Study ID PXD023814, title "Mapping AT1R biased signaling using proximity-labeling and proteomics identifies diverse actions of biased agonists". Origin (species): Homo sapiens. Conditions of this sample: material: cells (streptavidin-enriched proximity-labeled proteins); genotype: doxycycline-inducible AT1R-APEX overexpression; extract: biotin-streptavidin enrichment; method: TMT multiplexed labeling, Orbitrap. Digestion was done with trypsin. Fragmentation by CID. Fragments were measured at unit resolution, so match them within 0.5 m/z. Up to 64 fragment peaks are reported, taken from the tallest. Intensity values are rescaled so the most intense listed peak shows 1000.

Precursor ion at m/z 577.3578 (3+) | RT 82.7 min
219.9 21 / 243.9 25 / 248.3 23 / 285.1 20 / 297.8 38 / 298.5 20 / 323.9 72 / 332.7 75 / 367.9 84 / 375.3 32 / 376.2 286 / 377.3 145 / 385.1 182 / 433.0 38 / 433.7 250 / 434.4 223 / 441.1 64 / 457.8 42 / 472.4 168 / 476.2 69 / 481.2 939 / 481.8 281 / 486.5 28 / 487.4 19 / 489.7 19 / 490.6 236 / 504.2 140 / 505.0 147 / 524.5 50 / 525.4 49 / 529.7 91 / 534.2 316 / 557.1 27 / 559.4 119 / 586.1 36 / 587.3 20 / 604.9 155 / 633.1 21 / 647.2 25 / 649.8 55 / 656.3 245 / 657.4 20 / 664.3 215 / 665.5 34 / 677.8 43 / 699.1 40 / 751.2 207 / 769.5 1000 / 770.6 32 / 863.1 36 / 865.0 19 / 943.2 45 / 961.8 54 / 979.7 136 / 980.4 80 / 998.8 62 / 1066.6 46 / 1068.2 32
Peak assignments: 376.2 (y1+ +K(tmt)) | 504.2 (y2+ +Q) | 664.3 (y3+ +C(cam)) | 332.7 (y3++) | 751.2 (y4+ +S) | 481.2 (y6++ +PL) | 656.3 (b4+) | 769.5 (b5+ +L) | 385.1 (b5++) | 433.7 (b6++ +P) | 979.7 (b7+ +L) | 490.6 (b7++) | 1066.6 (b8+ +S) | 534.2 (b8++) | 677.8 (b10++ +C(cam)Q) | 647.2 (y3-NH3+) | 472.4 (y6-H2O++) | 604.9 (b9-H2O++) | 657.4 (b4+ M+1) | 665.5 (y3+ M+1) | 770.6 (b5+ M+1)
Proposed peptides:
1. (tmt)-LLSLLPLSC(cam)QK(tmt) | 99%
Modified residues: a TMT 6/10/11-plex tag on the N-terminus, carbamidomethylation on C9 and a TMT 6/10/11-plex tag on K11 | Matched intensity: 68% | Bond coverage: 7 of 10 | Protein's organism: Homo sapiens | Measured neutral mass: 1729.052 Da | Residues whose order the peaks leave open: L1-L4